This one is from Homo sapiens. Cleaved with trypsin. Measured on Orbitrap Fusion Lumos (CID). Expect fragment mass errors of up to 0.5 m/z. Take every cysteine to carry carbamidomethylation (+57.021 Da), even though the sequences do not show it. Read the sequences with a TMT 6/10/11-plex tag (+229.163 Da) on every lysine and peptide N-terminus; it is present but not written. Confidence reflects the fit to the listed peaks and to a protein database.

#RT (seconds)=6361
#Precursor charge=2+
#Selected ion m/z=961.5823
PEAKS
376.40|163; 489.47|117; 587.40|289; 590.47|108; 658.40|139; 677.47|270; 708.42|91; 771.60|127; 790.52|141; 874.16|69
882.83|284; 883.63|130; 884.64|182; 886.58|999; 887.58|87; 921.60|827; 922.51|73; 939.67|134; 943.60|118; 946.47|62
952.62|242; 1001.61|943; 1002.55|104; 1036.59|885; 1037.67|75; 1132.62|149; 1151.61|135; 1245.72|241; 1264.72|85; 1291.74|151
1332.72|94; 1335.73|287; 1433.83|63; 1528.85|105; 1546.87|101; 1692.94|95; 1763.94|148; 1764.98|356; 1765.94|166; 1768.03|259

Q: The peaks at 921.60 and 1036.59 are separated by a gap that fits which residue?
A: Spacing 114.99 -> aspartate (D), residue mass 115.03.

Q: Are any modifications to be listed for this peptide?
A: No reportable modification.

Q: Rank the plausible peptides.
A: KALDDMISTLK 0.99

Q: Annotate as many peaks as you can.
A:
376.40: y1+
489.47: y2+
590.47: y3+
677.47: y4+
790.52: y5+
921.60: y6+
1036.59: y7+
1151.61: y8+
1264.72: y9+
1335.73: y10+
587.40: b1+
658.40: b2+
771.60: b3+
886.58: b4+
1001.61: b5+
1132.62: b6+
1245.72: b7+
1332.72: b8+
1433.83: b9+
1546.87: b10+
1528.85: b10-H2O+
952.62: parent-H2O++
887.58: b4+ isotope
922.51: y6+ isotope
1002.55: b5+ isotope
1037.67: y7+ isotope

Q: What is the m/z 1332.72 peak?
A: m/z: 1332.72 | Ion: b8+ | Description: the first 8 residues (KALDDMIS), charge 1+

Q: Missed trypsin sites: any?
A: Cleavage was missed after K1, for a total of 1.

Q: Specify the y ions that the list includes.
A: y1, y2, y3, y4, y5, y6, y7, y8, y9 and y10.

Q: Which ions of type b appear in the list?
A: b1, b2, b3, b4, b5, b6, b7, b8, b9 and b10.